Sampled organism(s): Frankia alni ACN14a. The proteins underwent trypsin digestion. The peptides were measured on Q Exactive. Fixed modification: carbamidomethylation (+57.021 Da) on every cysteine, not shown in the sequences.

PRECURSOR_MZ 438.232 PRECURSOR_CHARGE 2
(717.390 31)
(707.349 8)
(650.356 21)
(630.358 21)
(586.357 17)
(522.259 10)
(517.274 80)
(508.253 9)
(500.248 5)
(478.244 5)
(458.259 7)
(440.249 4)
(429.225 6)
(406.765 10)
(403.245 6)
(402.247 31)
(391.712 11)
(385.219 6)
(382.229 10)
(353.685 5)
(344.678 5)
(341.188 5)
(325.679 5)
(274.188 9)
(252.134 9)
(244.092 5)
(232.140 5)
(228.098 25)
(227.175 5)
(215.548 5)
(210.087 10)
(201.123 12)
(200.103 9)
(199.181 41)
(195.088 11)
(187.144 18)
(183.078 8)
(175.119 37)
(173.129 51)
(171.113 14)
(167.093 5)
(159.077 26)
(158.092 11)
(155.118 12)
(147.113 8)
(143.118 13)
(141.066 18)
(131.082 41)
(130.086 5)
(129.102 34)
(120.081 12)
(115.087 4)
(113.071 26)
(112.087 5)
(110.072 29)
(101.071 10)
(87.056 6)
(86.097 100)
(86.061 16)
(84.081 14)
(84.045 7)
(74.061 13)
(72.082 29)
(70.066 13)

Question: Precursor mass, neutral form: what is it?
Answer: Multiplying (m/z − 1.00728) by 2 gives a neutral mass of 874.449 Da.

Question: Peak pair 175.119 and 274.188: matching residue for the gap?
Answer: Delta = 99.069; match: valine (V) (residue mass 99.068).

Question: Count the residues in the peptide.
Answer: A total of 8 residues.

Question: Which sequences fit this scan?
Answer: GTSLDQVR, probability 0.99

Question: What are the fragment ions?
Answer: immonium V at 72.082 | immonium T at 74.061 | immonium Q-NH3 at 84.045 | immonium L/I at 86.097 | immonium Q at 101.071 | immonium R-NH3 at 112.087 | a_2 at 131.082 | b_2-H2O at 141.066 | y_1-NH3 at 158.092 | b_2 at 159.077 | SL-CO internal at 173.129 | y_1 at 175.119 | SL internal at 201.123 | b_3-H2O at 228.098 | DQ internal at 244.092 | y_2 at 274.188 | y_3-NH3 at 385.219 | y_3 at 402.247 | parent-H2O++ at 429.225 | y_4-NH3 at 500.248 | y_4 at 517.274 | y_5 at 630.358 | y_6 at 717.390

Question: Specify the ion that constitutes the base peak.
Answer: You are looking at immonium L/I at m/z 86.097, which corresponds to the immonium ion of leucine or isoleucine.

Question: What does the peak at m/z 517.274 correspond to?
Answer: The peak at m/z 517.274 is assigned to y_4, which represents the last 4 residues (DQVR), charge 1+.